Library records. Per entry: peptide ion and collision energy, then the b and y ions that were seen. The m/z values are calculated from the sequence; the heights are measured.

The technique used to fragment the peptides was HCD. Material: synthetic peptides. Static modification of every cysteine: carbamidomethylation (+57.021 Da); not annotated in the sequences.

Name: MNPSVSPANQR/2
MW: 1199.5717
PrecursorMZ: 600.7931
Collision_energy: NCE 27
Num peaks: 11
246.091 16 b_2
430.175 2 b_4
478.251 100 y_9 2+
529.244 1 b_5
535.273 5 y_10 2+
585.310 20 y_5
616.276 1 b_6
672.342 35 y_6
771.411 10 y_7
858.443 8 y_8
955.496 33 y_9

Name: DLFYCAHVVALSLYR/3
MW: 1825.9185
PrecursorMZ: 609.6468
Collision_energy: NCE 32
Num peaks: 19
175.119 4 y_1
229.118 30 b_2
338.182 4 y_2
376.187 4 b_3
451.266 4 y_3
529.311 21 y_9 2+
538.298 17 y_4
564.830 7 y_10 2+
644.845 42 y_11 2+
651.382 14 y_5
722.420 35 y_6
726.377 73 y_12 2+
799.911 100 y_13 2+
821.488 60 y_7
920.556 36 y_8
1006.445 1 b_8
1057.615 24 y_9
1128.652 16 y_10
1288.683 8 y_11

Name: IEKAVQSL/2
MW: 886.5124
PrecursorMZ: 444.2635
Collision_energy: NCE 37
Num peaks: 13
132.102 100 y_1
219.134 77 y_2
243.134 31 b_2
347.193 9 y_3
371.229 12 b_3
442.266 46 b_4
446.261 1 y_4
517.298 1 y_5
541.334 15 b_5
645.393 19 y_6
669.393 3 b_6
756.425 5 b_7
774.436 10 y_7